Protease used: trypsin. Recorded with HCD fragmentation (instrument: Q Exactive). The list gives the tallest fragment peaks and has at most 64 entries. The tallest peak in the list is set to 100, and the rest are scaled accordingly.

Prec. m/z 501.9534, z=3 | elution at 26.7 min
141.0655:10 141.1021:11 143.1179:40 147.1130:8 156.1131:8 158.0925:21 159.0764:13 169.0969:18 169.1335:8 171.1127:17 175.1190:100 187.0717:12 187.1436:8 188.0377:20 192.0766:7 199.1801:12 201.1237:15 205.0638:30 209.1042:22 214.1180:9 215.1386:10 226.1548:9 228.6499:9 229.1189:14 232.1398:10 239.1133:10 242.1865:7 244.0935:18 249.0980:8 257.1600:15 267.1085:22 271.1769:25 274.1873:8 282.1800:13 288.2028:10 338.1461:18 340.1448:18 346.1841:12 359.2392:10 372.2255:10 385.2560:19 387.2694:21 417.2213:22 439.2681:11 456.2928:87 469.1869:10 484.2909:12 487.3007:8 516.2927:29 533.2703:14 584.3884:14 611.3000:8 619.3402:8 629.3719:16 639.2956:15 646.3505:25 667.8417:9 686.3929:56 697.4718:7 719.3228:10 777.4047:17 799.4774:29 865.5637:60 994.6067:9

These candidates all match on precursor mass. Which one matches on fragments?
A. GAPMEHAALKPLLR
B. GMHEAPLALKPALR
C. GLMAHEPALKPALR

Option C. Number of matched b and y ions: 2 for A, 7 for B and 11 for C.

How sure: 99%
Ions assigned: 175.1190 is y1 +R, 288.2028 is y2 +L, 359.2392 is y3 +A, 456.2928 is y4 +P, 228.6499 is y4 2+, 584.3884 is y5 +K, 697.4718 is y6 +L, 865.5637 is y8 +PA, 994.6067 is y9 +E, 171.1127 is b2 +GL, 639.2956 is b6, 158.0925 is y1-NH3, 271.1769 is y2-NH3, 439.2681 is y4-NH3, 143.1179 is a2, 611.3000 is a6, 282.1800 is internal-PAL, 338.1461 is internal-AHE, 340.1448 is internal-MAH, 469.1869 is internal-MAHE
Likely co-fragmented peptide: GM(+15.99)IGIVAGGGR [z=2] - 205.0638 is b2, 232.1398 is y2, 346.1841 is y4, 417.2213 is y5, 516.2927 is y6, 629.3719 is y7, 686.3929 is y8, 799.4774 is y9